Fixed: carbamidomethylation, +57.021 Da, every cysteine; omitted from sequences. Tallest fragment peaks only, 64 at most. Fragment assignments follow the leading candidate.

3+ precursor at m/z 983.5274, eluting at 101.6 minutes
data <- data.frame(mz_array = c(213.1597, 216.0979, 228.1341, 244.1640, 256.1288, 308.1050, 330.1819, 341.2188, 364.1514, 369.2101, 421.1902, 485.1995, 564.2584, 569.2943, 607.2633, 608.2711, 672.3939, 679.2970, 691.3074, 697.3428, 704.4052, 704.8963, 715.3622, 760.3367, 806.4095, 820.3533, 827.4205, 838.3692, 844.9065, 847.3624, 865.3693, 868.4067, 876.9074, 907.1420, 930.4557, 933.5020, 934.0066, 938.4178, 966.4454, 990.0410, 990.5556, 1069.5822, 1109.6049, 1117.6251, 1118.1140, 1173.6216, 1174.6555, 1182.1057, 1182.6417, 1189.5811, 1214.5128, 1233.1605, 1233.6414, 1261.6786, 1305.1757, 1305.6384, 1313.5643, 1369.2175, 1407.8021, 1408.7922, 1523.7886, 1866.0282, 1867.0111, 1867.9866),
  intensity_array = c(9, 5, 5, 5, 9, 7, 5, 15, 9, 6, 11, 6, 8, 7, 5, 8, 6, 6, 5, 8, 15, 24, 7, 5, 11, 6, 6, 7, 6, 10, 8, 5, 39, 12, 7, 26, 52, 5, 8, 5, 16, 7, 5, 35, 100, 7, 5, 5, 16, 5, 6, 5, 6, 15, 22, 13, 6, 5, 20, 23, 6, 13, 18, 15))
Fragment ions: 213.1597: b2, 256.1288: int. PSA, 341.2188: b3, 569.2943: b6-NH3, 672.3939: y6, 697.3428: b7-H2O, 704.4052: y13++, 715.3622: b7, 933.5020: y17++, 934.0066: y17++ isotope, 990.0410: y18++, 1117.6251: y21++, 1173.6216: y22-NH3++, 1407.8021: y13, 1523.7886: b15-H2O, 1866.0282: y17
Candidate: LVQSGTEPSALPFVDPNSRPLAPEVSIK - fairly high
Neutral mass: 2947.560 Da
Order not shown by the fragments: L1-V2, S4-E7, P8-A10, P12-D15, P16-A22, P23-K28

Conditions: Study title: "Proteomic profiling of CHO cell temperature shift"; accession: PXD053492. Taxon: Cricetulus griseus. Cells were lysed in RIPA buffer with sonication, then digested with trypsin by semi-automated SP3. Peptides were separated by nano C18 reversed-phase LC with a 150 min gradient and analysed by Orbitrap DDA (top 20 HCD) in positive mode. The sample: strain: CHO-K1 (monoclonal antibody producing); material: cells; medium: SFM-II; treatment: temperature shift to 31 °C. The digestion used trypsin. Instrument: Orbitrap Eclipse; fragmentation: HCD.